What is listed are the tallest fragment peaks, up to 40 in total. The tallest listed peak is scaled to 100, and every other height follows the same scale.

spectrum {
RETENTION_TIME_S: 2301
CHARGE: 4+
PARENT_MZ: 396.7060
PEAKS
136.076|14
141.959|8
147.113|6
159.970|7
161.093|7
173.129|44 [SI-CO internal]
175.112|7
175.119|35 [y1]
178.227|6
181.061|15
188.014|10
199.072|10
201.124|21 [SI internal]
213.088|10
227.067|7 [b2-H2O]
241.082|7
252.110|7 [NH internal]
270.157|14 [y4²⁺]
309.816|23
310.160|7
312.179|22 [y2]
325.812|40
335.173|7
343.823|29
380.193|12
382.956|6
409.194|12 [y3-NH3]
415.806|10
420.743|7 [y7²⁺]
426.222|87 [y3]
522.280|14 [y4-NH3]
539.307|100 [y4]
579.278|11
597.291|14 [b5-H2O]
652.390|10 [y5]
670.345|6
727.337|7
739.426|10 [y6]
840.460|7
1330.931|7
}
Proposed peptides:
#1 EDIKEETSIINHR 99%
Formula: C66H110N20O25; Precursor mass error: -0.1 ppm; Share of listed intensity explained: 59%; Bonds covered: 7 of 12; Protein match: LCCL domain-containing protein (PBANKA_1300700, A0A509API0); Protein's organism: Plasmodium berghei; Precursor neutral mass: 1582.795 Da; Residues the ladder does not order: E1-E6

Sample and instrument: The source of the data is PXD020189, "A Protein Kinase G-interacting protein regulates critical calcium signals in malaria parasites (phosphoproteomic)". The material is from Plasmodium berghei ANKA. Experimental condition: strain: ANKA. Proteolysis: trypsin. MS used: Orbitrap Fusion Lumos.